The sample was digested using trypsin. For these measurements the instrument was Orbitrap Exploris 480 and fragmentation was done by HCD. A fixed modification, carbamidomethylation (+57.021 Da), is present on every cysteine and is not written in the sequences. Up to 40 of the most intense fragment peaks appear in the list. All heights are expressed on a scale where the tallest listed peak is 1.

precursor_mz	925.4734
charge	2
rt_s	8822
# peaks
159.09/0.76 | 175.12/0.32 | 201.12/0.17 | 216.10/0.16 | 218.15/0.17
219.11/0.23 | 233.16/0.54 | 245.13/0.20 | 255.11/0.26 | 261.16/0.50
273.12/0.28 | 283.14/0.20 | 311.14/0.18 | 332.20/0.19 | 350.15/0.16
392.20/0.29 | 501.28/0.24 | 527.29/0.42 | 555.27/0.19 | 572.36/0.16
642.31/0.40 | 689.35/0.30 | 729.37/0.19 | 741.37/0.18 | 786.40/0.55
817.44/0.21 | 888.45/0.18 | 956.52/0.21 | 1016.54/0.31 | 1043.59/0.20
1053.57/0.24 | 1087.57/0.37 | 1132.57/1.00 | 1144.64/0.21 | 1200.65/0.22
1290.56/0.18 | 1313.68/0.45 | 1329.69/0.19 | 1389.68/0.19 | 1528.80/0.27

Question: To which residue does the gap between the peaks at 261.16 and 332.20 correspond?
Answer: A gap of 71.04 fits alanine (A), residue mass 71.04.

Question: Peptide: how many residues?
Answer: Residue count: 17.

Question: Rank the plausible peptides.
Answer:
* LFAESGLPFFVSSSFSK [99%]

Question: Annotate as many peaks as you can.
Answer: 233.16 [a2] | 261.16 [b2] | 332.20 [b3] | 392.20 [internal PFF] | 555.27 [y5] | 642.31 [y6] | 741.37 [y7] | 786.40 [y15-H2O²⁺] | 888.45 [y8] | 1132.57 [y10] | 1389.68 [y13]

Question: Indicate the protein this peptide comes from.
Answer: Aminotransferase (tyrB, Q1LPM2), residues 232 to 248.

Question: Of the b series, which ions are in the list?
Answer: b2 and b3.

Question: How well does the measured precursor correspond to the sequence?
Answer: We calculate m/z 925.4722, so the error is +1.3 ppm.